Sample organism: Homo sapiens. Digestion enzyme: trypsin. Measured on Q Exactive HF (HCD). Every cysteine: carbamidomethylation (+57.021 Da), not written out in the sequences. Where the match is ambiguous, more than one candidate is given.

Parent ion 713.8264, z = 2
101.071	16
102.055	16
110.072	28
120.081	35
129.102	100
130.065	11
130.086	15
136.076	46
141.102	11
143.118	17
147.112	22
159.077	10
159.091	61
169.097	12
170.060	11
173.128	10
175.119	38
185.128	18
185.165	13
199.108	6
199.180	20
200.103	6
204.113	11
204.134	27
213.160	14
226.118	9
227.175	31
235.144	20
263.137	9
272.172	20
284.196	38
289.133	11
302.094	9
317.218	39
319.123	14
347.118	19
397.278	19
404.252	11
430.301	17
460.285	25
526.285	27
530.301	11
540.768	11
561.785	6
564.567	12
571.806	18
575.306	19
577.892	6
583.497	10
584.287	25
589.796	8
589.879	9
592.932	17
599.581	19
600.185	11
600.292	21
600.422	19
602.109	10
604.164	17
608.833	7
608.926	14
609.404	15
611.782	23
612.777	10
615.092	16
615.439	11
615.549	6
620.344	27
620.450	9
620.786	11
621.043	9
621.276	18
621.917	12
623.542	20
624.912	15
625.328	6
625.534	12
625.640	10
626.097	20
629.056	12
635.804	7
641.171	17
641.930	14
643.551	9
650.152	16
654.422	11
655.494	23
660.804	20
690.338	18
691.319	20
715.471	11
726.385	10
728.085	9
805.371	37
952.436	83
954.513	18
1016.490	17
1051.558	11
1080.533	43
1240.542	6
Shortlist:
1. WCKFDDDVVSR | 99%
Chemical formula: C62H91N17O20S; Calculated mass: 1425.6347 Da; Intensity explained: 24%; Source protein: Ubiquitin carboxyl-terminal hydrolase 7 (USP7, Q93009); Location: 477-487; Protein's organism: Homo sapiens; Observed mass: 1425.638 Da; Order taken from the database: V8-S10
Peak annotations:
120.081 → imm. F
159.091 → imm. W
175.119 → y1+
319.123 → a2+
347.118 → b2+
460.285 → y4+
540.768 → y9++
575.306 → y5+
611.782 → y10-H2O++
620.786 → y10++
690.338 → y6+
805.371 → y7+
952.436 → y8+
1080.533 → y9+
1240.542 → y10+